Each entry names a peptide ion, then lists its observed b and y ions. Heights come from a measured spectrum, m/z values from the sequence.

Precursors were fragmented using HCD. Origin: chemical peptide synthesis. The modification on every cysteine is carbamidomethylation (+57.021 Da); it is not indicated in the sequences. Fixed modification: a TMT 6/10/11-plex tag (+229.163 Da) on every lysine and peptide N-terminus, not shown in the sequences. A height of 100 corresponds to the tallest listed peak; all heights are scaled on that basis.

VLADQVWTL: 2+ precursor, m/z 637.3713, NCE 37
'132.102': 6 y1
'233.150': 27 y2
'329.239': 15 b1
'419.229': 2 y3
'442.323': 19 b2
'513.360': 18 b3
'628.387': 58 b4
'756.445': 100 b5
'855.514': 56 b6
'1041.593': 3 b7

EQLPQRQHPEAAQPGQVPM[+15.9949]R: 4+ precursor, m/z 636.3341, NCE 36
'175.119': 4 y1
'210.107': 2 y3++
'359.213': 3 b1
'400.708': 18 y7++
'416.233': 4 b8+++
'419.207': 19 y3
'448.584': 2 b9+++
'487.271': 7 b2
'491.288': 5 b6++
'491.598': 47 b10+++
'515.277': 40 b11+++
'518.276': 8 y4
'538.956': 22 b12+++
'555.317': 9 b7++
'581.643': 10 b13+++
'600.355': 9 b3
'623.846': 100 b8++
'646.334': 5 y5
'672.373': 2 b9++
'703.356': 13 y6
'736.894': 20 b10++
'772.413': 29 b11++
'800.408': 46 y7
'807.931': 47 b12++
'871.960': 35 b13++
'928.467': 2 y8
'948.997': 2 b15++
'981.568': 1 b6
'999.504': 1 y9
'1013.027': 1 b16++
'1070.541': 1 y10
'1109.626': 2 b7
'1246.685': 5 b8

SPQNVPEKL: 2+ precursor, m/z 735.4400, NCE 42
'317.202': 47 b1
'358.231': 1 y4++
'489.360': 21 y2
'542.314': 12 b3
'618.402': 5 y3
'656.357': 47 b4
'669.893': 2 b8++
'715.455': 100 y4
'755.425': 21 b5
'814.524': 9 y5
'928.567': 6 y6
'981.520': 3 b7
'1056.625': 2 y7
'1153.678': 9 y8

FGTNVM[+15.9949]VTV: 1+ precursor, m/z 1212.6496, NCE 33
'219.134': 2 y2
'377.239': 26 b1
'434.260': 15 b2
'465.238': 2 y4
'535.308': 27 b3
'649.351': 94 b4
'748.419': 100 b5
'895.455': 40 b6
'994.523': 18 b7
'1095.571': 7 b8

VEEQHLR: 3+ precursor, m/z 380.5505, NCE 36
'175.119': 80 y1
'213.135': 27 y3++
'288.203': 95 y2
'329.239': 81 b1
'425.262': 44 y3
'458.281': 100 b2
'553.320': 6 y4
'587.324': 36 b3
'715.382': 6 b4
'811.406': 5 y6

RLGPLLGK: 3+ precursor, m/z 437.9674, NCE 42
'193.639': 20 b1++
'250.181': 2 b2++
'278.692': 9 b3++
'327.218': 18 b4++
'376.276': 21 y1
'383.760': 11 b5++
'386.271': 12 b1
'433.297': 100 y2
'440.303': 3 b6++
'468.813': 3 b7++
'546.381': 44 y3
'556.377': 4 b3
'653.430': 5 b4
'659.465': 12 y4
'756.518': 3 y5
'766.514': 9 b5
'813.540': 4 y6
'936.619': 3 b7